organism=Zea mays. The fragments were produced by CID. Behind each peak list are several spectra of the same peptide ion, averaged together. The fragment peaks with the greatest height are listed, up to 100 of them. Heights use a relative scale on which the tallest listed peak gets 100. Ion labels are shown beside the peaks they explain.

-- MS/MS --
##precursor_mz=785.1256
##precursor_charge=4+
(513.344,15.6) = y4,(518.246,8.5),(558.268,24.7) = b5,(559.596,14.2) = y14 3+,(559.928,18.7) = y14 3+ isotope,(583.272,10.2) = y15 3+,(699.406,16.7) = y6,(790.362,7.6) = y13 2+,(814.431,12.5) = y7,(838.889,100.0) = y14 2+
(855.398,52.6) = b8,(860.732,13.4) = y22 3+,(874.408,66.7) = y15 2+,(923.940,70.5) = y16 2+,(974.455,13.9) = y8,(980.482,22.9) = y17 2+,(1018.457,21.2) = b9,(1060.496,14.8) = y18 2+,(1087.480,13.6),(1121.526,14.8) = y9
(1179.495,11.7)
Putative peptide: VIETDPAEYC(cam)IVAPDTEIFC(cam)DGEPIKR (0.99)
Modifications: carbamidomethylation on C10 and carbamidomethylation on C20
Chemical formula: C137H213N33O47S2
Monoisotopic mass: 3136.4733 Da
Order not fixed by the main ion series: V1-D5, P6-E8, D15-I18, G22-E23, P24-R27